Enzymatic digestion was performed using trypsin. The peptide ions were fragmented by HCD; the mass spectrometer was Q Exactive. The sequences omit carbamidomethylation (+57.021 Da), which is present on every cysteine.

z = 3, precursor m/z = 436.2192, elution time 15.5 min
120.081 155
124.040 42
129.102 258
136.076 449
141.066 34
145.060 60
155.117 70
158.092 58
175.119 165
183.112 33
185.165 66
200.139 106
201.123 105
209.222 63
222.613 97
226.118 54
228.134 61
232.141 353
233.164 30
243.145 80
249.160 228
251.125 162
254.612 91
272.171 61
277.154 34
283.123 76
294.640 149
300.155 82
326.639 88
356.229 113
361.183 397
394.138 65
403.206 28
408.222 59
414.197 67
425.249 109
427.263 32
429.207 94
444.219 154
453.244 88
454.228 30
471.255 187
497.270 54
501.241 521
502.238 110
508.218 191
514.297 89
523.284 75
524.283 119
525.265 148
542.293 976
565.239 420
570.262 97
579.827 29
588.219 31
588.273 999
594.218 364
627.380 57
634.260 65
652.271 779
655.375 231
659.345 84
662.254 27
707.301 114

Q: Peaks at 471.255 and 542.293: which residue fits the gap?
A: The distance between the peaks is 71.038, which fits the residue mass of alanine (A), 71.037.

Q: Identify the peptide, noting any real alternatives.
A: KNIDALSGM(ox)EGR
ID confidence: high

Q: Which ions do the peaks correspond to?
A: y6-CH4SO = 588.273, b5 = 542.293, y6 = 652.271, y5-CH4SO = 501.241, y5 = 565.239, y3 = 361.183, y2 = 232.141, b6 = 655.375, y4 = 508.218, b4 = 471.255, y1 = 175.119, y5-CH4SO 2+ = 251.125, y4-CH4SO = 444.219, y6-CH4SO 2+ = 294.640, b5-NH3 = 525.265, b5-H2O = 524.283, b3 = 356.229, internal-NI-CO = 200.139, internal-LS = 201.123, y4-CH4SO 2+ = 222.613, y4 2+ = 254.612, a5 = 514.297, b4-H2O = 453.244, y6 2+ = 326.639, internal-IDA = 300.155, b2 = 243.145, y5 2+ = 283.123, internal-NIDA = 414.197, y6-H2O = 634.260, internal-NI = 228.134, internal-SG = 145.060, y1-NH3 = 158.092, a6 = 627.380, b2-NH3 = 226.118, internal-LS-H2O = 183.112, b4-NH3 = 454.228

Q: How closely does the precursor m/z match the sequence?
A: Error in ppm: +0.8 (calculated m/z 436.2188).

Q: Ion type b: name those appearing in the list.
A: b2, b3, b4, b5 and b6.